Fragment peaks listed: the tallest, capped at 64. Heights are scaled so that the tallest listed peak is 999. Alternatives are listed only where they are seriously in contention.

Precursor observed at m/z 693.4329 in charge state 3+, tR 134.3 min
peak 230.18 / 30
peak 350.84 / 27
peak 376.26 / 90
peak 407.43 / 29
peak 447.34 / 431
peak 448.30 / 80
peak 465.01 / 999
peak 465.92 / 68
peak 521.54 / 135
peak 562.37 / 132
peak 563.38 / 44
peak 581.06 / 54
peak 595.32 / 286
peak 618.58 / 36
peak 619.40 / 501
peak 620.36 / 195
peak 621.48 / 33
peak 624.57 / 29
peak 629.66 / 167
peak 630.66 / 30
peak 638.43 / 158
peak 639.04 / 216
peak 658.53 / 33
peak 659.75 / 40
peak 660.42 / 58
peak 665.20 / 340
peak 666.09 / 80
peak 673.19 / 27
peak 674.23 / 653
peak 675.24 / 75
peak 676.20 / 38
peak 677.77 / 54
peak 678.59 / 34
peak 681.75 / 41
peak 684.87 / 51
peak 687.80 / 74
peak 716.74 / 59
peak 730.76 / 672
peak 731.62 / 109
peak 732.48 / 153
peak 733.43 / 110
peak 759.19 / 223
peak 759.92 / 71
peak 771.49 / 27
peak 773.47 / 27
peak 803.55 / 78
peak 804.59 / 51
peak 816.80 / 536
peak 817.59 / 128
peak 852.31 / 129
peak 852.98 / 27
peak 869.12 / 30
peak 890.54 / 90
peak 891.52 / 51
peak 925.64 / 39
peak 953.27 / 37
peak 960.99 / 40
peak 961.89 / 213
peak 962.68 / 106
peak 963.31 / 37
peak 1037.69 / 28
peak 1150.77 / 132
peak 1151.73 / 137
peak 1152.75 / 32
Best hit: [+229.1629]-IK[+229.1629]LDLFSALGDAK[+229.1629], probability 99%
Theoretical neutral mass: 2077.2756 Da; Mass error: +0.6 ppm; Intensity explained: 73%; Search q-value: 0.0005
Assignments: 376.26 y1, 447.34 y2, 562.37 y3, 619.40 y4, 732.48 y5, 803.55 y6, 890.54 y7, 1037.69 y8, 1150.77 y9, 350.84 b2^2, 407.43 b3^2, 465.01 b4^2, 521.54 b5^2, 595.32 b6^2, 638.43 b7^2, 674.23 b8^2, 730.76 b9^2, 759.19 b10^2, 816.80 b11^2, 852.31 b12^2, 629.66 b7-H2O^2, 665.20 b8-H2O^2, 448.30 y2+i, 563.38 y3+i, 620.36 y4+i, 804.59 y6+i, 891.52 y7+i

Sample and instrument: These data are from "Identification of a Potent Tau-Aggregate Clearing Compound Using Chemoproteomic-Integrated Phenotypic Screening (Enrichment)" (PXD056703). The sample is from Homo sapiens. Recorded for this sample: strain: SH-SY5Y; material: cell lysate; extract: streptavidin enrichment of probe-labelled proteins. The proteins underwent trypsin digestion. Precursors were fragmented using CID; instrument: Orbitrap Fusion Lumos. The fragment scans are low resolution (about ±0.5 m/z).